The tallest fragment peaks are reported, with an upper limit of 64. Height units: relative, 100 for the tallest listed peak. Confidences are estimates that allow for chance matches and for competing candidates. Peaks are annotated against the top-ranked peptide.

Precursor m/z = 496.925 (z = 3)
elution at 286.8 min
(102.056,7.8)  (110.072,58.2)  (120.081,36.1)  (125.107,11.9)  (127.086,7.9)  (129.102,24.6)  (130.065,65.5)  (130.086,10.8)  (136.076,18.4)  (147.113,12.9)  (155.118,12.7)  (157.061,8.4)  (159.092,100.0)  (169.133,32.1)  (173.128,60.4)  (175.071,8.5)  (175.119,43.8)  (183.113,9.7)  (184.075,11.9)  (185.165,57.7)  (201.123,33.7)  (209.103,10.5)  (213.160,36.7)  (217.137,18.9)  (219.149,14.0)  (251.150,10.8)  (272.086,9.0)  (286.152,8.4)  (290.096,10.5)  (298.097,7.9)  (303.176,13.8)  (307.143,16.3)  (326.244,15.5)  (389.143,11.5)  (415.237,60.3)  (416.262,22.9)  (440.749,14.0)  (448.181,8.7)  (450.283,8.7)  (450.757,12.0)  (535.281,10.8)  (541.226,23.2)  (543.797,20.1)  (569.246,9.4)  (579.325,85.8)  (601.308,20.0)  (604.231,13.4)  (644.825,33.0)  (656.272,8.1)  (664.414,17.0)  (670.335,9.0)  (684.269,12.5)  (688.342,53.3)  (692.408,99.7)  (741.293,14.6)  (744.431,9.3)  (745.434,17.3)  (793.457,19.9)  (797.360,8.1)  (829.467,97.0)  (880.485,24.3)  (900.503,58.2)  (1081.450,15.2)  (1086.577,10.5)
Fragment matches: 175.119 is y_1, 303.176 is y_2, 416.262 is y_3, 579.325 is y_4, 692.408 is y_5, 829.467 is y_6, 415.237 is y_6(2+), 900.503 is y_7, 450.757 is y_7(2+), 1086.577 is y_8, 543.797 is y_8(2+), 601.308 is y_9(2+), 644.825 is y_10(2+), 688.342 is y_11(2+), 201.123 is b_2, 797.360 is b_7, 286.152 is y_2-NH3, 535.281 is y_8-NH3(2+), 183.113 is b_2-H2O, 173.128 is a_2, 157.061 is internal SS-H2O, 175.071 is internal SS, 209.103 is internal AH, 251.150 is internal HL, 272.086 is internal SSD-H2O, 290.096 is internal SSD, 389.143 is internal SDW, 110.072 is Imm-H, 136.076 is Imm-Y, 159.092 is Imm-W
Candidate: LSSDWAHLYLQR (0.99)
Calculated mass: 1487.7521 Da
Matched intensity: 62%
Bonds covered: 11 of 11
Source protein: Disintegrin and metalloproteinase domain-containing protein 30 (ADAM30, Q9UKF2)
Position in protein: 288-299
Stretches of unproven order: none

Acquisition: Sample organism: Homo sapiens. Peptides were produced with trypsin as the protease. Precursor fragmentation: HCD.